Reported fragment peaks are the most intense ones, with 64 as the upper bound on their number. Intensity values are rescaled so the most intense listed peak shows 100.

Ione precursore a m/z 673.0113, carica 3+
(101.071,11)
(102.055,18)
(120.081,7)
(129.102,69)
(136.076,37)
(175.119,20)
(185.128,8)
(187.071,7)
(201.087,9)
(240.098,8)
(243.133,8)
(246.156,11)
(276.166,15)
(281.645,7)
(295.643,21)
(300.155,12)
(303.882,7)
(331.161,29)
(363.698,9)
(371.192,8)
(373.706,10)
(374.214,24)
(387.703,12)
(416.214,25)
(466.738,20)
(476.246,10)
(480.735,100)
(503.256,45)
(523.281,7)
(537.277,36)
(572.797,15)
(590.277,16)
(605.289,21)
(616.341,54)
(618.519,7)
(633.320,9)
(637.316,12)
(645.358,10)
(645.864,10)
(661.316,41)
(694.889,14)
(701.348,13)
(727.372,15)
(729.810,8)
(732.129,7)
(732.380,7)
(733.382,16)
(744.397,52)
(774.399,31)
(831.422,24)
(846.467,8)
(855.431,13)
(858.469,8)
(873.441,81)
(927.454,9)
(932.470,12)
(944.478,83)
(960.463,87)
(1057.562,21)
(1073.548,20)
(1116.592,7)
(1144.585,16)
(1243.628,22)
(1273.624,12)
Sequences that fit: {"[-17.0265]-QRHGQALGELAEQLEQAR": 0.99}
PTMs: cyclisation to pyroglutamate on the N-terminus
Elemental formula: C84H137N29O29
Explained intensity: 78%
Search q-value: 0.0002
Source protein: Myosin-14 (MYH14, Q7Z406)
Observed mass: 2016.012 Da
Residues whose order the peaks leave open: Q1-Q5
Peak annotations: y1 (175.119), y2 (246.156), y3 (374.214), y4 (503.256), y5 (616.341), y6 (744.397), y7 (873.441), y8 (944.478), y9 (1057.562), y11 (1243.628), b5 (590.277), b5++ (295.643), b6 (661.316), b6++ (331.161), b7 (774.399), b7++ (387.703), b8 (831.422), b8++ (416.214), b9 (960.463), b9++ (480.735), b10 (1073.548), b10++ (537.277), b11 (1144.585), b11++ (572.797), b12 (1273.624), b12++ (637.316), b13++ (701.348), y6-NH3 (727.372), y6-H2O++ (363.698), y7-H2O (855.431), y8-NH3 (927.454), a6 (633.320), a9 (932.470), a11 (1116.592), internal AL (185.128), internal GE (187.071), internal AE (201.087), internal EL (243.133), internal LGE (300.155), internal EQL (371.192), Q immonium (101.071), E immonium (102.055)

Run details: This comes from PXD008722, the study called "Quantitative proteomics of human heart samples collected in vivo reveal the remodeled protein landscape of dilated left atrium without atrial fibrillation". The sample was obtained from Homo sapiens. Sample details: material: right atrium biopsy; clinical group: mitral valve regurgitation; fraction: 11. Protein digestion was performed with trypsin. For these measurements the instrument was Q Exactive and fragmentation was done by HCD.